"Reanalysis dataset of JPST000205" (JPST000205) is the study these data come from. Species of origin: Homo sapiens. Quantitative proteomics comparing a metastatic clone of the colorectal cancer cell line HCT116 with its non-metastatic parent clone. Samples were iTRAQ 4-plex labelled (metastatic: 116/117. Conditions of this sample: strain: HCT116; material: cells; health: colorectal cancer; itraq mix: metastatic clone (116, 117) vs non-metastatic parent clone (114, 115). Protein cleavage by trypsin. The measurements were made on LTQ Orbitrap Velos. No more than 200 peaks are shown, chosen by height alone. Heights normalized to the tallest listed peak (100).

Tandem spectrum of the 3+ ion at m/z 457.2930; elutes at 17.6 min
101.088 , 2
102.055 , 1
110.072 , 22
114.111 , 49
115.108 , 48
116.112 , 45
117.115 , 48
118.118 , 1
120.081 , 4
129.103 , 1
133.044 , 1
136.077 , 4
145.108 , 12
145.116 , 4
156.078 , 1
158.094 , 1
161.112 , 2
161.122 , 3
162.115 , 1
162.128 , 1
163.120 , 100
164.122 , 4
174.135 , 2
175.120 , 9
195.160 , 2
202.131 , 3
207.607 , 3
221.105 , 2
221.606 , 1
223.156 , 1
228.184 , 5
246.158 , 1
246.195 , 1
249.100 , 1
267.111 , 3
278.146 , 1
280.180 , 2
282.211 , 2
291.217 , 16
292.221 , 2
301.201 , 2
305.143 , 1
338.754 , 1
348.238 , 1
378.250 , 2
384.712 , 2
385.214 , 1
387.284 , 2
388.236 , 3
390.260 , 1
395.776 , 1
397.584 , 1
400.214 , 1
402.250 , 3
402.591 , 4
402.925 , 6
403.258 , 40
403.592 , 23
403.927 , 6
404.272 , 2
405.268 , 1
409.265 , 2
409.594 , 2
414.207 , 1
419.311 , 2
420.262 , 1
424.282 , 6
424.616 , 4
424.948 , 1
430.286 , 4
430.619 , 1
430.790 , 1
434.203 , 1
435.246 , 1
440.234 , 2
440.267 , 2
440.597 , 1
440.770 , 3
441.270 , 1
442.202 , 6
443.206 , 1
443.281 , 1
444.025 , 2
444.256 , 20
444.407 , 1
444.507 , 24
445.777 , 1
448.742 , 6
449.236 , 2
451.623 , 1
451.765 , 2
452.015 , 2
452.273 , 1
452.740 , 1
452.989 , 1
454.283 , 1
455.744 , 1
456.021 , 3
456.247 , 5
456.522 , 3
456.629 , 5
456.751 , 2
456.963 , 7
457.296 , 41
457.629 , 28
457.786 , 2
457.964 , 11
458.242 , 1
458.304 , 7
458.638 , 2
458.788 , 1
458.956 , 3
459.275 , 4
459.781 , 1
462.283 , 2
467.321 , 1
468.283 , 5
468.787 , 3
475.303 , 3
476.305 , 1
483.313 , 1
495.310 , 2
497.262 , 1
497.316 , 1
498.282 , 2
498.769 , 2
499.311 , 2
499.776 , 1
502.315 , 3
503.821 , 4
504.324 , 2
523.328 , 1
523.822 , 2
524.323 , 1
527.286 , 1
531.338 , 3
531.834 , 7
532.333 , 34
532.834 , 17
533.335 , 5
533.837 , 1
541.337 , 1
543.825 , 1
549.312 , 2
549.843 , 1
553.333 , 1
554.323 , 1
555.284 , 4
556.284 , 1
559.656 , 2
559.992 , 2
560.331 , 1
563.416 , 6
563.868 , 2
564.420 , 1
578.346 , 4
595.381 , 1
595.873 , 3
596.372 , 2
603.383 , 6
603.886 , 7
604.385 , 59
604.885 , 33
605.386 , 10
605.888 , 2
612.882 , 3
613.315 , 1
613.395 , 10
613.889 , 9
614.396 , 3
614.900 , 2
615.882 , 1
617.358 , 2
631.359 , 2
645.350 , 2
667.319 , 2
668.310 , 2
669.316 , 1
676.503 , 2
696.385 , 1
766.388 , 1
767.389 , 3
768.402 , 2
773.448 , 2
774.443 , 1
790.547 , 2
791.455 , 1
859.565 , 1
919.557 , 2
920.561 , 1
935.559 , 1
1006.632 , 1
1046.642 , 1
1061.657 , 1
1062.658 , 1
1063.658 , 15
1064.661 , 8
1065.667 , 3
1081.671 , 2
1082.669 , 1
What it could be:
1. (itraq4)-HQIGNLK(itraq4)K(itraq4) (90%)
Theoretical neutral mass: 1368.8567 Da; Matched intensity: 30%; Backbone bonds with an ion: 5 of 7; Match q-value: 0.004; Protein match: tRNA (cytosine(34)-C(5))-methyltransferase, mitochondrial (NSUN3, Q9H649); Location: 105-112; Precursor neutral mass: 1368.857 Da
Interpreted peaks:
110.07,immonium H
114.11,reporter
115.11,reporter
116.11,reporter
117.12,reporter
118.12,reporter M+1
282.21,y2++
291.22,y1
292.22,y1 M+1
338.75,y3++
395.78,y4++
424.28,y5++
451.62,precursor-NH3+++
457.30,precursor+++
457.63,precursor+++ M+1
457.96,precursor+++ M+2
563.42,y2
564.42,y2 M+1
676.50,y3
790.55,y4
1061.66,b7-H2O
1062.66,b7-H2O M+1